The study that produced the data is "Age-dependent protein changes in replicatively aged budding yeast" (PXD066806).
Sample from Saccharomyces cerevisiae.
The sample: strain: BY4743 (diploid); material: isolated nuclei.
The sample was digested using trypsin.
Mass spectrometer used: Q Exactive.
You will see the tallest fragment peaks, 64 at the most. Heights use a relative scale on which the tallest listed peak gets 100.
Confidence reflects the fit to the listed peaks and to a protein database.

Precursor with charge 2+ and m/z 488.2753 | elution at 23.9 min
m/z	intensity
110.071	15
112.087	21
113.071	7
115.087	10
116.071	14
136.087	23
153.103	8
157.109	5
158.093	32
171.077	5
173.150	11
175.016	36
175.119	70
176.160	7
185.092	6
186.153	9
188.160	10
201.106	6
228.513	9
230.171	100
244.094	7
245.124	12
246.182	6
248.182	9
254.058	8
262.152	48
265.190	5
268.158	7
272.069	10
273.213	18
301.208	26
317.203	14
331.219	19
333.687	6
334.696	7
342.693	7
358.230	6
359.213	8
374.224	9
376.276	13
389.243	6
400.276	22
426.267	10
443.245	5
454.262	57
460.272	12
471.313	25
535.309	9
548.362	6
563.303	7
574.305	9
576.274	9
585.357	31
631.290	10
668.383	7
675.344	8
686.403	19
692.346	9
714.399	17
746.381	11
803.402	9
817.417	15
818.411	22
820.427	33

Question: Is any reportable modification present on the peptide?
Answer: Yes, report a TMT 6/10/11-plex tag on the N-terminus.

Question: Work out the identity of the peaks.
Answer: y1 +R 175.12; y2 +S 262.15; y5 +ANE 576.27; y6 +V 675.34; b1 +[+229.1629]-A 301.21; b2 +V 400.28; b3 +A 471.31; b4 +N 585.36; b5 +E 714.40; y1-18 157.11; y1-17 158.09; y2-17 245.12; a1 273.21; a5 686.40; imm. R-17 112.09; cleaved tag 230.17

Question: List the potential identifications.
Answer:
* [+229.1629]-AVANESR [99%]

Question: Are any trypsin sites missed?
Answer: Zero.

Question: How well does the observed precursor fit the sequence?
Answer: theoretical_mz=488.2747; error=+1.3 ppm.

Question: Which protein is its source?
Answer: Ribosome biogenesis ATPase RIX7 (RIX7, Q07844), residues 586 to 592.